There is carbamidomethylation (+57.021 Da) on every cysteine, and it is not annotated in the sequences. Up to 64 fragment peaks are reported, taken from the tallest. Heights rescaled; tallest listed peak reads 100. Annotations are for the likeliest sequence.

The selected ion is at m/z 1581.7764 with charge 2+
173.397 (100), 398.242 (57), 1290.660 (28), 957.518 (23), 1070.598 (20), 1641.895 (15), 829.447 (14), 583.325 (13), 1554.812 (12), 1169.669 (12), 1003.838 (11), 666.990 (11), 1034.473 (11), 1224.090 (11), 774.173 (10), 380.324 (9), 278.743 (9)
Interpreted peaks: y4+ at 398.242; y6+ +NA at 583.325; y8+ +FV at 829.447; y9+ +Q at 957.518; y10+ +I at 1070.598; y11+ +V at 1169.669; y16+ at 1641.895; y26++ at 1290.660
Call: FYSGQPANGN(deam)GGEQLSATNVVIQFVNAPPGK
Probability correct: 45%
Close rivals: FYSGQPAN(deam)GNGGEQLSATNVVIQFVNAPPGK (confidence 45%)
Species: Ferrimicrobium acidiphilum

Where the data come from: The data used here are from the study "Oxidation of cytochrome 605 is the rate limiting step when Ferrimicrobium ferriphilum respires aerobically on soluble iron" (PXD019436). Source organism: Ferrimicrobium acidiphilum DSM 19497. Recorded for this sample: run type: fraction series; strain: DSM 19497; material: cells; fraction: basic reverse phase fraction 02. The proteins underwent trypsin digestion. How were the spectra acquired? On Orbitrap Fusion, using HCD.